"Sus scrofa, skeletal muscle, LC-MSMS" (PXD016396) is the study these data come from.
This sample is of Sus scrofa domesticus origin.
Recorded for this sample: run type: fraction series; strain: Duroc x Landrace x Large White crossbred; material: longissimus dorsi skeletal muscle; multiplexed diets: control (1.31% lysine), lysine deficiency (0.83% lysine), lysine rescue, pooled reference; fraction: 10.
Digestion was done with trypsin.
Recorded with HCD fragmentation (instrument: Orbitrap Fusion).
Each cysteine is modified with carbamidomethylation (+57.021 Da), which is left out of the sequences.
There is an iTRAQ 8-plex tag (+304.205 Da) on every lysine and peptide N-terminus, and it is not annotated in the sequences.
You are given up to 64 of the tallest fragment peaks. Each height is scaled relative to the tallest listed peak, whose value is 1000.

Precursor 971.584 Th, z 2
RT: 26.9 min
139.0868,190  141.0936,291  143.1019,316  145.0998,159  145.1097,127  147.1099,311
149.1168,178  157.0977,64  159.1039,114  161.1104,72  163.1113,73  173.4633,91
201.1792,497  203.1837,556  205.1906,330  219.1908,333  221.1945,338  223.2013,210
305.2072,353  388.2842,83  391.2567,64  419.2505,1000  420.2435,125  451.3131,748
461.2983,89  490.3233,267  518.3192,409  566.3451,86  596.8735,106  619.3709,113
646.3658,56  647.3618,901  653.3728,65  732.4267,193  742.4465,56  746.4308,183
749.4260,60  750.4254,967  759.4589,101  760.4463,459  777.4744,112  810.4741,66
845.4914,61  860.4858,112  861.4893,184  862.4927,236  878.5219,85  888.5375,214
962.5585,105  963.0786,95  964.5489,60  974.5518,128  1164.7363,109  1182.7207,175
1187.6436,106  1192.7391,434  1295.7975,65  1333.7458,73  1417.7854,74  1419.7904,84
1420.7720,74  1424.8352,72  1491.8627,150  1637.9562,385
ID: NVEIKPSDK, probability 99%
Chemical formula: C65[13C]21H148N21[15N]3O25; Monoisotopic mass: 1941.1663 Da; Share of listed intensity explained: 45%; Cleavages seen: 8 of 8; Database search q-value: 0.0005; Neutral mass: 1941.153 Da; Order not shown by the fragments: none
Matched peaks: 451.31 y1, 566.35 y2, 653.37 y3, 750.43 y4, 1182.72 y5, 1295.80 y6, 1424.84 y7, 419.25 b1, 518.32 b2, 647.36 b3, 760.45 b4, 1192.74 b5, 596.87 b5^2, 1491.86 b8, 746.43 b8^2, 391.26 a1, 490.32 a2, 619.37 a3, 963.08 parent-17^2